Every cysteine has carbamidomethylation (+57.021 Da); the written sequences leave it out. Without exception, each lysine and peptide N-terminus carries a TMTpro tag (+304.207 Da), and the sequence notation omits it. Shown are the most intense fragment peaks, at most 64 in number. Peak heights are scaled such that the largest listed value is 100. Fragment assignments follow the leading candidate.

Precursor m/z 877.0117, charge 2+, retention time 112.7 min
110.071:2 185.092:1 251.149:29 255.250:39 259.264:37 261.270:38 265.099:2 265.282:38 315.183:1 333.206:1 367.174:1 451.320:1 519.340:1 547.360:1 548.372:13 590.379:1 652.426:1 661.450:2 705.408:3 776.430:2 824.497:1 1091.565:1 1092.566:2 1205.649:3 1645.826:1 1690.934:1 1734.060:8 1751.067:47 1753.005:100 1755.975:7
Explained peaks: 451.320 [y1], 548.372 [y2], 661.450 [y3], 519.340 [b2], 590.379 [b3], 705.408 [b4], 1092.566 [b7], 1205.649 [b8], 1753.005 [parent]
Sequence: TLADCNLLPK, good, 90%
Modified residues: only the fixed ones
Precursor error: -0.7 ppm
Explained intensity: 33%
Backbone bonds with an ion: 6 of 9
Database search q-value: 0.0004
Observed mass: 1752.009 Da
Specificity: one end was not made by the enzyme
Stretches of unproven order: T1-L2, C5-L7

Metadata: Sample from Cricetulus griseus. Cell pellets lysed in RIPA, reduced/alkylated, on-bead trypsin digestion (KingFisher), TMTpro 16plex labeling, mixed, high-pH reversed-phase fractionation; nanoLC on Aurora C18 column with timsTOF Pro in DDA-PASEF positive mode. Sample conditions: run type: fraction series; strain: CHO-K1 GS; material: cells; extract: tryptic peptides, high pH reversed-phase fraction; fraction: fraction 3. Proteins were cut into peptides with trypsin. Acquired on timsTOF Pro.